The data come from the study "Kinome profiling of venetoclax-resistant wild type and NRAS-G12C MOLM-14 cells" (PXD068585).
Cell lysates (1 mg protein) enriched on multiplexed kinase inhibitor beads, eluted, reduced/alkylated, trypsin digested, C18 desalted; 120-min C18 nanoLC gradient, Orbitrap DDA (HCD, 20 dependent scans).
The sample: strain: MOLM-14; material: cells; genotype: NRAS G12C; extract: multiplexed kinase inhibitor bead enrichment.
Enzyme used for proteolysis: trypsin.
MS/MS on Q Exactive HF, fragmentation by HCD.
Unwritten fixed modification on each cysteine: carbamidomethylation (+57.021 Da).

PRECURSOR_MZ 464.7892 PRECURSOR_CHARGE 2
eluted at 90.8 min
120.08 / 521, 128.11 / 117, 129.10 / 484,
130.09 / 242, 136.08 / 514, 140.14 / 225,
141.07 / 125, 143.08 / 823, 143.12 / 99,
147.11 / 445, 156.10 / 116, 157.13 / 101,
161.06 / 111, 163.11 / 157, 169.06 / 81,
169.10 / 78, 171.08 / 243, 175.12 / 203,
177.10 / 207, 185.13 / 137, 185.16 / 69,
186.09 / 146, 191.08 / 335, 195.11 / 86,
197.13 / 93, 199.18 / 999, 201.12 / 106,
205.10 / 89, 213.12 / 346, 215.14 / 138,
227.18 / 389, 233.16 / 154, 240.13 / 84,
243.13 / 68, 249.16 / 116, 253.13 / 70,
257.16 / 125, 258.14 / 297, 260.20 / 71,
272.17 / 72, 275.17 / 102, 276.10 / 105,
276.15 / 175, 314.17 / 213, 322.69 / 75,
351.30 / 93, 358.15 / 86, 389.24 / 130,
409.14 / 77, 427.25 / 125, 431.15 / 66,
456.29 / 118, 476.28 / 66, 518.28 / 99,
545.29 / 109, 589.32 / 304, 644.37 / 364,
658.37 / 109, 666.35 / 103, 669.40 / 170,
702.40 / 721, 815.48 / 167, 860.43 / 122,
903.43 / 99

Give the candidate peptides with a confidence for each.
LLLAELEK
Confidence in the match: firm, 99%

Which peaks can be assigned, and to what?
y1 at 147.11, y2 at 276.15, y3 at 389.24, y4 at 518.28, y5 at 589.32, y6 at 702.40, y7 at 815.48, b2 at 227.18, y1-H2O at 129.10, y1-NH3 at 130.09, y2-H2O at 258.14, a2 at 199.18, int(LAE) at 314.17, int(LLAE) at 427.25